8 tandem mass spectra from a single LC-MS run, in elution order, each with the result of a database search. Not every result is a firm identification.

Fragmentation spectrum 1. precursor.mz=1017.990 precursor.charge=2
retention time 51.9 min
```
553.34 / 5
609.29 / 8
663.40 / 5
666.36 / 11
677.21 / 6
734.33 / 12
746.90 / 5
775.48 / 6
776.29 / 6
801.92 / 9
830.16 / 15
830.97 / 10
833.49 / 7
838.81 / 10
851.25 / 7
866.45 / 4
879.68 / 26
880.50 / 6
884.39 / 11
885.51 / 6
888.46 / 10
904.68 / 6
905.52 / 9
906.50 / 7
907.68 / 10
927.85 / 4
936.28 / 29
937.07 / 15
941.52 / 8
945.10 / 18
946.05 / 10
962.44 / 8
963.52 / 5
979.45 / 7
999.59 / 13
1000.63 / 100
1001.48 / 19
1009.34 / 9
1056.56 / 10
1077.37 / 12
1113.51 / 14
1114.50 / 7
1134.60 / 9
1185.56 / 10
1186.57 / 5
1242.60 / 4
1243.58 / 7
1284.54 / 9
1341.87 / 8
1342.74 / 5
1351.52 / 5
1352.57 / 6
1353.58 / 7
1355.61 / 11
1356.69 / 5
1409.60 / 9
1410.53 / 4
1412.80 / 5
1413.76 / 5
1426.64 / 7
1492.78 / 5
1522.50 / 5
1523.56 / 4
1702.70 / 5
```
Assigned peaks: 609.29 = y5 | 884.39 = y7 +C(cam)D | 999.59 = y8 +D | 1056.56 = y9 +G | 1185.56 = y10 +E | 1284.54 = y11 +V | 1355.61 = y12 +A | 1492.78 = y13 +H | 746.90 = y13++ | 979.45 = b8 | 1426.64 = b12 | 888.46 = b15++ +IHV | 945.10 = b16++ +L | 866.45 = y7-H2O | 801.92 = y14-H2O++ | 663.40 = b5-NH3 | 734.33 = b6-NH3 | 833.49 = b7-NH3 | 962.44 = b8-NH3 | 1134.60 = b10-NH3 | 1409.60 = b12-NH3 | 1522.50 = b13-NH3 | 885.51 = y7 13C | 963.52 = b8-NH3 13C | 1186.57 = y10 13C | 1356.69 = y12 13C | 1410.53 = b12-NH3 13C | 1523.56 = b13-NH3 13C
Top hit: (cam)-QQTQHAVEGDC(cam)DIHVLK (confidence 0.45) or QQTQH(cam)AVEGDC(cam)DIHVLK (confidence 0.15) or QQTQHAVEGDC(cam)DIH(cam)VLK (confidence 0.05) or anything else (confidence 0.35)
The site of the modification is ambiguous.

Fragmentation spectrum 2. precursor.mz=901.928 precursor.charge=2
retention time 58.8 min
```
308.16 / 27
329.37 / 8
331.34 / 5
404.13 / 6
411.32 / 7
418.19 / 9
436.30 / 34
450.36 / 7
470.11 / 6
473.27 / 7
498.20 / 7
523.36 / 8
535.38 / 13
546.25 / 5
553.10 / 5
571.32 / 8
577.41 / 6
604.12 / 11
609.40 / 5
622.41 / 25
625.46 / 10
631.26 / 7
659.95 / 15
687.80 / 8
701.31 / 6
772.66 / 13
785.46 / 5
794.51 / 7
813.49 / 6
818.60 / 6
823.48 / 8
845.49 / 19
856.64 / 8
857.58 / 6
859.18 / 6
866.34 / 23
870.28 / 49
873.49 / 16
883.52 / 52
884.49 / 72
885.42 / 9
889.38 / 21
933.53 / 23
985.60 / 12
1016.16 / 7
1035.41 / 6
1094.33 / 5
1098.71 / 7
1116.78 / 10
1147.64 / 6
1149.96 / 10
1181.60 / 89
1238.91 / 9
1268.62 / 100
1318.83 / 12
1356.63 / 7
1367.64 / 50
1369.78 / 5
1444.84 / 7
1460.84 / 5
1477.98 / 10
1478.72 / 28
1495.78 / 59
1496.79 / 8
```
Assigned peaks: 870.28 = y7 | 985.60 = y8 +D | 1181.60 = y10 +PV | 1268.62 = y11 +S | 1367.64 = y12 +V | 1495.78 = y13 +Q | 845.49 = y14++ +H(cam) | 308.16 = b2 +LH(cam) | 436.30 = b3 +Q | 535.38 = b4 +V | 622.41 = b5 +S | 818.60 = b7 +PV | 933.53 = b8 +D | 604.12 = b11++ +SGE | 1369.78 = b12 +Y | 1478.72 = y13-NH3 | 418.19 = b3-H2O | 701.31 = b6-H2O | 1496.79 = y13 13C
Top hit: LH(cam)QVSPVDSGEYVC(cam)R (confidence 0.70) or anything else (confidence 0.30)

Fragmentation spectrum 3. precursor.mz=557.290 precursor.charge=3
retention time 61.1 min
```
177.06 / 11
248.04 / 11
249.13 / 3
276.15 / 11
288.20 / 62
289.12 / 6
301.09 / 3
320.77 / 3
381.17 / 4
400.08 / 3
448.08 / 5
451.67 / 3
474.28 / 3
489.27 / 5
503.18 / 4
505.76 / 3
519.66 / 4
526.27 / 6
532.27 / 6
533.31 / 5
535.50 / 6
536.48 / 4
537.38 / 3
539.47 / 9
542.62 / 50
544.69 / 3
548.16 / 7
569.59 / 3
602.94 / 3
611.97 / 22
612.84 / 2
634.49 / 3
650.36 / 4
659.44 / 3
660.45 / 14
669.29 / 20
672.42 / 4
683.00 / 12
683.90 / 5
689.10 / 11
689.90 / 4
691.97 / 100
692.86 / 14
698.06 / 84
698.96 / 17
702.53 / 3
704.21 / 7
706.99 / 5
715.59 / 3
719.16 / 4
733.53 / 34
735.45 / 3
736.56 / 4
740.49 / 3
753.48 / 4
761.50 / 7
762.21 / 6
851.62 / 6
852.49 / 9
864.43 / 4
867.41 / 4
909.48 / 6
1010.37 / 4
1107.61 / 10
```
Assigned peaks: 288.20 = y2 +LR | 532.27 = y4 +ED | 660.45 = y5 +K | 761.50 = y6 +T | 611.97 = y10++ | 669.29 = y11++ +D | 698.06 = y12++ +G | 733.53 = y13++ +A | 276.15 = b2 +(cam)-FA | 909.48 = b8 | 505.76 = b9++ +T | 634.49 = b11++ +KE | 691.97 = b12++ +D | 689.10 = y12-H2O++ | 683.00 = b12-H2O++ | 177.06 = a1 | 248.04 = a2
Top hit: (cam)-FAGDKGYLTKEDLR (confidence 0.70) or anything else (confidence 0.30)

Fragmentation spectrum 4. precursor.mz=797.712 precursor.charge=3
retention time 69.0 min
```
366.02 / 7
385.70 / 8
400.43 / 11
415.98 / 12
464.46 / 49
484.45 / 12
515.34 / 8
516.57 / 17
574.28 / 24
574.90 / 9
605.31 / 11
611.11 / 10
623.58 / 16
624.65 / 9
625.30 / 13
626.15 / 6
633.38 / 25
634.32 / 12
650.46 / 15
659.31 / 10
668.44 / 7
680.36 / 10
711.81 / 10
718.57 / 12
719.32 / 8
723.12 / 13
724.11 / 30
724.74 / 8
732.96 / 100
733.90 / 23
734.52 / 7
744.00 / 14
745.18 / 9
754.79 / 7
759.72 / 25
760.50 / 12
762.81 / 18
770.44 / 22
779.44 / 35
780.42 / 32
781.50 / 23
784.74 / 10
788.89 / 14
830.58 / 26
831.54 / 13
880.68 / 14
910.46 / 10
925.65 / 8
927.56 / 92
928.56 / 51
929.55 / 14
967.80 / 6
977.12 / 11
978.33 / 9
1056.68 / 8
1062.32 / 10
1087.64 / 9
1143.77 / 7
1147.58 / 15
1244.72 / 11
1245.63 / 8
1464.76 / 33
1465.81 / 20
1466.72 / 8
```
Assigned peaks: 830.58 = y7 | 927.56 = y8 +P | 464.46 = y8++ | 1056.68 = y9 +E | 1143.77 = y10 +S | 1244.72 = y11 +T | 680.36 = y12++ +D | 759.72 = y19+++ | 633.38 = b5 | 770.44 = b6 +H | 385.70 = b6++ | 1147.58 = b9 +FDD | 574.28 = b9++ | 668.44 = b11++ +TS | 1464.76 = b12 +E | 732.96 = b12++ | 880.68 = b15++ +PPT | 659.31 = b11-H2O++ | 724.11 = b12-H2O++ | 415.98 = y7++ or y11+++ | 634.32 = b5 13C | 831.54 = y7 13C | 928.56 = y8 13C | 1245.63 = y11 13C | 1465.81 = b12 13C
Top hit: N(deam)RDFVHFDDTSEPPTETVRK (confidence 0.95)
Calculated mass: 2390.1139 Da | Share of listed intensity explained: 57% | Backbone bonds with an ion: 10 of 19 | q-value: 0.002

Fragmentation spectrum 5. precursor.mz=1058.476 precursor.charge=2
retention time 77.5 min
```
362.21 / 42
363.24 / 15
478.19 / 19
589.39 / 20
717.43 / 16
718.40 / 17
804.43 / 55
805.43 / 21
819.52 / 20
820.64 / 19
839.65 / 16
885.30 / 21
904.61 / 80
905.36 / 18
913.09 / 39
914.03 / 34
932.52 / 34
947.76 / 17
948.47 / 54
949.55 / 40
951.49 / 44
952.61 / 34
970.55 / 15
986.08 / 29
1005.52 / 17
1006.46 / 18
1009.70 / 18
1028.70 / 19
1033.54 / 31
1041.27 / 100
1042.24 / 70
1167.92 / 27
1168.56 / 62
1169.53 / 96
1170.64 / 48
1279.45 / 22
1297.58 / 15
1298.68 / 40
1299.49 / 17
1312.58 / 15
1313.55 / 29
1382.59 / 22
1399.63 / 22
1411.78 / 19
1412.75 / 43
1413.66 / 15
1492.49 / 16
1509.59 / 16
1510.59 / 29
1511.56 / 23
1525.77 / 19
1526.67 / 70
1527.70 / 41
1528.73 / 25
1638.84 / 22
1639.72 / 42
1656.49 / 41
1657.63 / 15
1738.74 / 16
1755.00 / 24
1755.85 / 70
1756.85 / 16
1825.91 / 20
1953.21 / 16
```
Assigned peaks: 362.21 = y3 +NTK | 589.39 = y5 +QV | 717.43 = y6 +Q | 804.43 = y7 +S | 951.49 = y8 +F | 1168.56 = y10 +GC(cam) | 1297.58 = y11 +E | 1411.78 = y12 +N | 1525.77 = y13 +N | 1638.84 = y14 +L | 913.09 = y16++ +GE | 478.19 = b4 | 819.52 = b7 +LNN | 948.47 = b8 +E | 1005.52 = b9 +G | 1312.58 = b11 +C(cam)F | 1399.63 = b12 +S | 1382.59 = b12-NH3 | 1509.59 = b13-H2O | 1510.59 = b13-NH3 | 805.43 = y7 13C | 949.55 = b8 13C | 1511.56 = b13-NH3 13C
Top hit: (cam)-FSGELNNEGC(cam)FSQQVNTK (confidence 0.70) or anything else (confidence 0.30)

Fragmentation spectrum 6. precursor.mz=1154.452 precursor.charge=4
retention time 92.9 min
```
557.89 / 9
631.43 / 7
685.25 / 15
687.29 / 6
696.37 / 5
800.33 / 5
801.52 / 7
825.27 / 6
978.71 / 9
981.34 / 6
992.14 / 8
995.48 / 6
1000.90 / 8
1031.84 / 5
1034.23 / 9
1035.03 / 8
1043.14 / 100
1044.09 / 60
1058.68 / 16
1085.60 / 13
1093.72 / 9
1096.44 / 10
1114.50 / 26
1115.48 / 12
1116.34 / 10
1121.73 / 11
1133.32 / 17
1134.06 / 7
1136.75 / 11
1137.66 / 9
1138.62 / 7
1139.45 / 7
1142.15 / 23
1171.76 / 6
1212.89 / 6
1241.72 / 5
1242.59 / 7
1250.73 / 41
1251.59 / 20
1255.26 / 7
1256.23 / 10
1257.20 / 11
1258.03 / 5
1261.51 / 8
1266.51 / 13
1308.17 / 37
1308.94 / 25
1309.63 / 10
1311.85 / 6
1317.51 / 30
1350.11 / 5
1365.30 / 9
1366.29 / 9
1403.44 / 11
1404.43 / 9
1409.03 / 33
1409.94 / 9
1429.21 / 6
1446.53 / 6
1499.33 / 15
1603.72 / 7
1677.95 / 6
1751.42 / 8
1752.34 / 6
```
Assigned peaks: 685.25 = y6 | 800.33 = y7 +N(deam) | 1114.50 = y10 +PC(cam)G | 557.89 = y10++ | 1261.51 = y11 +F | 631.43 = y11++ | 801.52 = y14++ +PNE | 1043.14 = y18++ | 1093.72 = y19++ +T | 1142.15 = y20++ +P | 1250.73 = y22++ +C(cam)G | 1308.17 = y23++ +D | 1429.21 = y25++ +EL | 1255.26 = y33+++ | 1409.03 = y37+++ | 981.34 = b8 | 1256.23 = b10 +DC(cam) | 1499.33 = b12 +KD | 1000.90 = b17++ | 1058.68 = b18++ +D | 1366.29 = b11-H2O | 1096.44 = b9 or y10-H2O | 1115.48 = y10 13C
Top hit: DYIC(cam)DGQEDC(cam)KDGSDELDC(cam)GPTPPC(cam)EPNEFPC(cam)GN(deam)GHC(cam)ALK (confidence 0.85) or anything else (confidence 0.15)
Calculated mass: 4613.7757 Da | Share of listed intensity explained: 49% | Backbone bonds with an ion: 16 of 39 | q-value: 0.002

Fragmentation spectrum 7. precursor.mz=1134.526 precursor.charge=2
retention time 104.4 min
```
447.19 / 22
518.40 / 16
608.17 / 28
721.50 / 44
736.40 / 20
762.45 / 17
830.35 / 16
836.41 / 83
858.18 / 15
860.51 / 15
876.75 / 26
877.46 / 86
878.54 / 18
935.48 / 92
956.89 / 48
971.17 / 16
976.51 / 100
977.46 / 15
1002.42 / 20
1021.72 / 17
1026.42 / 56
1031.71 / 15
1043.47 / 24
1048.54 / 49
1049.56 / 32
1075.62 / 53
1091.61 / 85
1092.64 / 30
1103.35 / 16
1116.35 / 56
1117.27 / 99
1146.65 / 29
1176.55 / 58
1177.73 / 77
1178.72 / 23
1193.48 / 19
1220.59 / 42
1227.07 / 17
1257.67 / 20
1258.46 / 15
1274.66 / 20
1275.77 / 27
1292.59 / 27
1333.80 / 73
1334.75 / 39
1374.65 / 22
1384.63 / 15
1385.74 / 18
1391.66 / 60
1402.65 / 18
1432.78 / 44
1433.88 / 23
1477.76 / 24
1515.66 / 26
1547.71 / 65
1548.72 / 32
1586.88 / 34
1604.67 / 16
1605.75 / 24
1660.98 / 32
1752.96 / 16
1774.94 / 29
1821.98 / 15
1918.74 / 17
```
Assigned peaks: 447.19 = y4 | 518.40 = y5 +A | 762.45 = y7 +DE | 877.46 = y8 +D | 976.51 = y9 +V | 1075.62 = y10 +V | 1146.65 = y11 +A | 1274.66 = y12 +Q | 1402.65 = y13 +Q | 1586.88 = y15 +AL | 858.18 = y16++ +Q | 1292.59 = b11 | 1391.66 = b12 +V | 1821.98 = b16 | 860.51 = y8-NH3 | 1257.67 = y12-NH3 | 1384.63 = y13-H2O | 1385.74 = y13-NH3 | 736.40 = b6-NH3 | 1275.77 = b11-NH3 | 878.54 = y8 13C
Top hit: QFYDQALQQAVVDDEANN(deam)AK (confidence 0.70) or QFYDQALQQAVVDDEAN(deam)NAK (confidence 0.30)
The site of the modification is ambiguous.

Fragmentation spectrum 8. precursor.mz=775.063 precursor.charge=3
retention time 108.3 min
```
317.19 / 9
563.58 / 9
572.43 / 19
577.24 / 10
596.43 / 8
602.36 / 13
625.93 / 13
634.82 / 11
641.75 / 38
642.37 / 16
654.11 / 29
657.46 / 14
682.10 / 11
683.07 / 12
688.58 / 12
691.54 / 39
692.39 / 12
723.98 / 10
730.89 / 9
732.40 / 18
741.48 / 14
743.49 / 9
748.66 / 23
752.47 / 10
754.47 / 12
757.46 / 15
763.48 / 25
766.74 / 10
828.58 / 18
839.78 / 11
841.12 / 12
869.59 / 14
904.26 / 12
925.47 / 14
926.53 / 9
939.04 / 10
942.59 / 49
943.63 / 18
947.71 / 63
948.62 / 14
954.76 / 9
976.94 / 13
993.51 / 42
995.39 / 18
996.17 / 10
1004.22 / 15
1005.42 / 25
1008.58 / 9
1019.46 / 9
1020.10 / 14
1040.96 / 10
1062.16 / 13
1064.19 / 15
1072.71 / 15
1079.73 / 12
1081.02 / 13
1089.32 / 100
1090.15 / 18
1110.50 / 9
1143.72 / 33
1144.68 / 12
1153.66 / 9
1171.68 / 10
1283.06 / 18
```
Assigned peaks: 317.19 = y3 +GLK | 828.58 = y8 | 942.59 = y9 +N | 1019.46 = y18++ | 993.51 = b9 | 1153.66 = b10 +C(cam) | 641.75 = b11++ +E | 691.54 = b12++ +V | 748.66 = b13++ +N | 841.12 = b15++ +GQ | 947.71 = b17++ +NV | 1004.22 = b18++ +I | 1089.32 = b20++ +GL | 754.47 = y7-NH3 | 943.63 = y9 13C
Top hit: N(deam)GLLTEHNIC(cam)EVNGQNVIGLK (confidence 0.85) or NGLLTEHN(deam)IC(cam)EVNGQNVIGLK (confidence 0.10)
The site of the modification is ambiguous.
Calculated mass: 2322.1638 Da | Share of listed intensity explained: 41% | Backbone bonds with an ion: 10 of 20

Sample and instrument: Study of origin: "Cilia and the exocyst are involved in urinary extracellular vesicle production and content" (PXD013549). Material from Canis lupus familiaris was analysed. Digestion: trypsin. Tandem mass spectra were obtained on LTQ Orbitrap Elite. Fragments were measured at unit resolution, so match them within 0.5 m/z.